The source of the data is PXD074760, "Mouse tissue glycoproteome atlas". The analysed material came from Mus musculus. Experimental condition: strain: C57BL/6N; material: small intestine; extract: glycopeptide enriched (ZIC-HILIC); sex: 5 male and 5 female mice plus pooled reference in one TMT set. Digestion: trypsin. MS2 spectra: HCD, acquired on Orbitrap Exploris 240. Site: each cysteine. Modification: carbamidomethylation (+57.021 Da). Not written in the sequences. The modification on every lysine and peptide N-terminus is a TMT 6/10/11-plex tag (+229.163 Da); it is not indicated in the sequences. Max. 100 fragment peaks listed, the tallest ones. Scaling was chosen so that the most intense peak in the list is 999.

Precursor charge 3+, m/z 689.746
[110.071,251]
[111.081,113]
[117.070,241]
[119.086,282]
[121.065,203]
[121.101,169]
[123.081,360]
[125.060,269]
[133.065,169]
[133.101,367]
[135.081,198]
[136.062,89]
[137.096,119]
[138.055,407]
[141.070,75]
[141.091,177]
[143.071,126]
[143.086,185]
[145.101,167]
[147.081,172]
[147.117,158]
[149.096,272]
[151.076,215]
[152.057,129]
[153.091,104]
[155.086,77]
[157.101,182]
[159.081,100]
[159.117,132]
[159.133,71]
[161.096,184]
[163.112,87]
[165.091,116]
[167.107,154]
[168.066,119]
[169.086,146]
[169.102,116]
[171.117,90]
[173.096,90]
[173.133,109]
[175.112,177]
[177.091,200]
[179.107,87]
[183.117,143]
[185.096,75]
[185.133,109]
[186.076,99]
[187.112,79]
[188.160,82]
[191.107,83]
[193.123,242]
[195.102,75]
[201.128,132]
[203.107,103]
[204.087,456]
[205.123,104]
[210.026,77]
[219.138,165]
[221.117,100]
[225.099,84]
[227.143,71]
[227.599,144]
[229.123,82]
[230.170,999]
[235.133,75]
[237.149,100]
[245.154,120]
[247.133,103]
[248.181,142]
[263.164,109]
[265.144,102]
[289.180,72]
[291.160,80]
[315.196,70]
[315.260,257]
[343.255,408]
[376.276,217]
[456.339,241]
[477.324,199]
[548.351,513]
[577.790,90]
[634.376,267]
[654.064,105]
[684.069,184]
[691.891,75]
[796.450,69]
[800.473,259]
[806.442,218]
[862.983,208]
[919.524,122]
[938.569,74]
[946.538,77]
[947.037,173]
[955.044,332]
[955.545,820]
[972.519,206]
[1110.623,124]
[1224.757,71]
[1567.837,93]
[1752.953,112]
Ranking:
1. IITQDGDNFKTK: 0.99
Calculated mass: 2066.1980 Da
Intensity explained: 25%
Bond coverage: 7 of 11
Measured neutral mass: 2066.216 Da
Stretches of unproven order: T3-Q4, G6-D7, N8-K10
Peak labels:
- cleaved tag, 230.170
- a1, 315.260
- b1, 343.255
- y1, 376.276
- b2, 456.339
- y2, 477.324
- y5²⁺, 548.351
- y7²⁺, 634.376
- precursor-NH3³⁺, 684.069
- y8²⁺, 691.891
- b5, 800.473
- y10²⁺, 806.442
- y11²⁺, 862.983
- b7, 972.519